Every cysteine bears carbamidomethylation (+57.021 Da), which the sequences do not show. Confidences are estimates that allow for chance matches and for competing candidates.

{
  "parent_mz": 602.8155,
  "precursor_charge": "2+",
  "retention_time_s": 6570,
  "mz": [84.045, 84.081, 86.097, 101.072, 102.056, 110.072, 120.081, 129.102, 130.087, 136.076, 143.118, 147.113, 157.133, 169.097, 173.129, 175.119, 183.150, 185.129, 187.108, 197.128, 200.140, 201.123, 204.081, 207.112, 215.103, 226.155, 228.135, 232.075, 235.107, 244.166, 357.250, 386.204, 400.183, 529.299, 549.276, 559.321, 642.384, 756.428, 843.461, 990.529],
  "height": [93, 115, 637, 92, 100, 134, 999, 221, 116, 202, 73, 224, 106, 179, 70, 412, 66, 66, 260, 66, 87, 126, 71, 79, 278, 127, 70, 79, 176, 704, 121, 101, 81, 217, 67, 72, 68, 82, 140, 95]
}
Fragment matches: 120.081 = imm F; 244.166 = y2; 86.097 = imm L/I; 215.103 = b2; 187.108 = a2; 147.113 = y1; 129.102 = y1-H2O; 529.299 = y5; 235.107 = int(FS); 843.461 = y8; 226.155 = y2-H2O; 357.250 = y3; 130.087 = y1-NH3; 84.081 = imm K-NH3; 990.529 = y9; 200.140 = int(NI-CO); 756.428 = y7; 400.183 = int(NIGD); 207.112 = int(FS-CO); 228.135 = int(NI); 642.384 = y6
Candidate: VDFSNIGDIPK, probability 99%
Elemental formula: C54H85N13O18
Mass error: +2.4 ppm
Share of listed intensity explained: 69%
Protein match: Uncharacterized protein T19C3.5 (T19C3.5, Q10011)
Location: 422-432
Protein's organism: Caenorhabditis elegans
Observed mass: 1203.616 Da
Residues whose order the peaks leave open: V1-D2, G7-D8

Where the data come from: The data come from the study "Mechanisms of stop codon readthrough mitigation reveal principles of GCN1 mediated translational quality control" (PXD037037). The study's record names Caenorhabditis elegans and Homo sapiens. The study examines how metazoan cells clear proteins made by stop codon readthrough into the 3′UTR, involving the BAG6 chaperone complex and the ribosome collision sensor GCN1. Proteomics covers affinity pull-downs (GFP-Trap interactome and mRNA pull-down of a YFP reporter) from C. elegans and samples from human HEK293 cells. Proteolysis: trypsin. Fragment spectra were generated by HCD and measured on Q Exactive HF.